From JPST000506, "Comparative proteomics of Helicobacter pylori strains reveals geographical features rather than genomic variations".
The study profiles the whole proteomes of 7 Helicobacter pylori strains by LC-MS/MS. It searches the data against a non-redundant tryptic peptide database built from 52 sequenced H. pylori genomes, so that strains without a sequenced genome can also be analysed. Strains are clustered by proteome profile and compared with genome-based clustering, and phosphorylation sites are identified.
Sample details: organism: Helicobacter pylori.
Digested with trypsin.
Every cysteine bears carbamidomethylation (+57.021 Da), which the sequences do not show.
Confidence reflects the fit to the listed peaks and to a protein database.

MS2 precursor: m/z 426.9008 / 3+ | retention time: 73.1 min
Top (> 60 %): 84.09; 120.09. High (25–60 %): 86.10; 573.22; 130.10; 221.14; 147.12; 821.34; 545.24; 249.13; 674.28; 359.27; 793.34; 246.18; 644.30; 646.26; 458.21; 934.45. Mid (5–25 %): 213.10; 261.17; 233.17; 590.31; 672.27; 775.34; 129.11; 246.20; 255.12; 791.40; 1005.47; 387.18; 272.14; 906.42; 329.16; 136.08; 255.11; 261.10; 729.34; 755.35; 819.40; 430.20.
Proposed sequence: VDRDGETFLVK (good)
Mods: none | Formula: C56H91N15O19 | Intensity explained: 10% | Measured neutral mass: 1277.681 Da
Fragment annotation: 129.11 = Imm-R | 246.18 = y2 | 359.27 = y3 | 387.18 = b7++ | 590.31 = y10++